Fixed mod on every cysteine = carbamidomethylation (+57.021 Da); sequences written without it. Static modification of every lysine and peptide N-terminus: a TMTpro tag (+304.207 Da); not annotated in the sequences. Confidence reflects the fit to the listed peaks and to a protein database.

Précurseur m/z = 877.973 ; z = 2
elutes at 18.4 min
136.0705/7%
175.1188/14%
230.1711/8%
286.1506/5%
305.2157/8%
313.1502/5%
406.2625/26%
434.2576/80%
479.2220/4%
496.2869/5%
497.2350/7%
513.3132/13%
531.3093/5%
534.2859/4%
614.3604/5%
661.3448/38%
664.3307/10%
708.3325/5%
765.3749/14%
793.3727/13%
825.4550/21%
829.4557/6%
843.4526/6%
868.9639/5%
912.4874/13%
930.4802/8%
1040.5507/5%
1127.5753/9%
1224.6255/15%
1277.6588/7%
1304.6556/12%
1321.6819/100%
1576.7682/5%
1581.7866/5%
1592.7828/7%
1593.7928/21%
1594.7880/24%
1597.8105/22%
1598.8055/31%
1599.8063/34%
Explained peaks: y1+ at 175.1188, y4+ at 513.3132, y5+ at 614.3604, y7+ at 825.4550, y8+ at 912.4874, y9+ at 1040.5507, y10+ at 1127.5753, y11+ at 1224.6255, y12+ at 1321.6819, y12++ at 661.3448, b1+ at 434.2576, b2+ at 531.3093, b5+ at 843.4526, b6+ at 930.4802, y2-NH3+ at 286.1506, y4-NH3+ at 496.2869, y12-NH3+ at 1304.6556, a1+ at 406.2625, p-H2O++ at 868.9639, int PSQ at 313.1502, int PPSQS at 497.2350, cleaved tag at 305.2157
Match: EPPSQSPNTPLQR
Match probability: 99%
Formula: C69[13C]7H124N20[15N]2O25
Calculated mass: 1753.9284 Da
Bond coverage: 9 of 12
Protein: Cullin-7 (CUL7, Q14999)
Location: 611-623

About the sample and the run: Source species: Homo sapiens. Experimental condition: material: cells. The proteins underwent trypsin digestion. Ions fragmented via HCD.